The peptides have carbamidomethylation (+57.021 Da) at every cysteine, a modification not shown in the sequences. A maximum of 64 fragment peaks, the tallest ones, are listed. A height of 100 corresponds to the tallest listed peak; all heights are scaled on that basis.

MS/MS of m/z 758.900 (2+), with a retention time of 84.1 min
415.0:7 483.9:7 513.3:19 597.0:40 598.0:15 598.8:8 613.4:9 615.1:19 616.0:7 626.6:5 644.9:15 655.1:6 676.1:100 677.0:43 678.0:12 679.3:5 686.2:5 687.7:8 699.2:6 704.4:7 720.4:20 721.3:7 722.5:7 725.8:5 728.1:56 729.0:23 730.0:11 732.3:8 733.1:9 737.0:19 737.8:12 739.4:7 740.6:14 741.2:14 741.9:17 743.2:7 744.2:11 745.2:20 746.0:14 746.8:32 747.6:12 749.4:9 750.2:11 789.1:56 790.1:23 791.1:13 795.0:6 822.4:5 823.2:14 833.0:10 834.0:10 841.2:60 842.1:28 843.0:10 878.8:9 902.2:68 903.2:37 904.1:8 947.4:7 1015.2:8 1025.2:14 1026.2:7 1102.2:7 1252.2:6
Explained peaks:
676.1 y6
789.1 y7
902.2 y8
1015.2 y9
1102.2 y10
415.0 b3
615.1 b5
728.1 b6
841.2 b7
1025.2 b9
483.9 b4-18
597.0 b5-18
823.2 b7-18
598.0 b5-18 iso1
616.0 b5 iso1
677.0 y6 iso1
729.0 b6 iso1
790.1 y7 iso1
842.1 b7 iso1
903.2 y8 iso1
1026.2 b9 iso1
Proposed peptide: DLWSIILPSDTEK, probability 0.99
Mods: none; Calculated monoisotopic mass: 1515.7821 Da; Matched intensity: 58%; Backbone bonds with an ion: 6 of 12; Order not shown by the fragments: D1-W3, P8-S9, D10-K13

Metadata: Cleavage enzyme: trypsin. The data were collected using CID fragmentation. MS2 resolution: low (0.5 m/z tolerance).